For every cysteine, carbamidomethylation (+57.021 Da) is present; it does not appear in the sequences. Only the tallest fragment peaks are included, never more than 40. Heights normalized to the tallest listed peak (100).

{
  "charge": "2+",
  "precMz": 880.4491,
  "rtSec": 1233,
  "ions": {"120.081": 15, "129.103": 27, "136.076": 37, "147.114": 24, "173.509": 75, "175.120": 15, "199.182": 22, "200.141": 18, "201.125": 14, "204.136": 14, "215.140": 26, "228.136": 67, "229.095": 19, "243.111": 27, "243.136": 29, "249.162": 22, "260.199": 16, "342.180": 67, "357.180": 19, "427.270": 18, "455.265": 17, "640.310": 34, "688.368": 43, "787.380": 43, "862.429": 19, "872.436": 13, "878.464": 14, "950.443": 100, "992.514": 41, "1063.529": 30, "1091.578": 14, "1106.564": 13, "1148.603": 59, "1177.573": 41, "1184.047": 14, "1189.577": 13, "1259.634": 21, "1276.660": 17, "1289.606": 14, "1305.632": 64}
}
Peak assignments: y1+ = 175.12, y6+ = 640.31, y7+ = 787.38, y8+ = 950.44, y9+ = 1063.53, y10+ = 1177.57, y11+ = 1305.63, b2+ = 228.14, b3+ = 342.18, b4+ = 455.27, a2+ = 200.14, a4+ = 427.27, internal-NN = 229.10, internal-QN = 243.11, Imm-F = 120.08, Imm-Y = 136.08
Peptide: INNIQNIYFGGSYTR (prob. 99%)
PTMs: none; Molecular formula: C79H118N22O24; Monoisotopic mass: 1758.8689 Da; Precursor mass error: +8.4 ppm; Intensity explained: 51%; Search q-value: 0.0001; Protein: Pantothenate kinase CAB1 (CAB1, Q04430); Species: Saccharomyces cerevisiae; Measured neutral mass: 1758.884 Da; Order taken from the database: I1-N2, G10-T14

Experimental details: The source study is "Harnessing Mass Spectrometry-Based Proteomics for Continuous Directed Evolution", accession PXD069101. Sample origin: Saccharomyces cerevisiae. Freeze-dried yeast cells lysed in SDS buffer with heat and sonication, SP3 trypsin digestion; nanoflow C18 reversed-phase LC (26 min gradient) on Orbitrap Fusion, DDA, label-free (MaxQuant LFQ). The peptides come from proteins digested with trypsin. Fragmentation mode: HCD.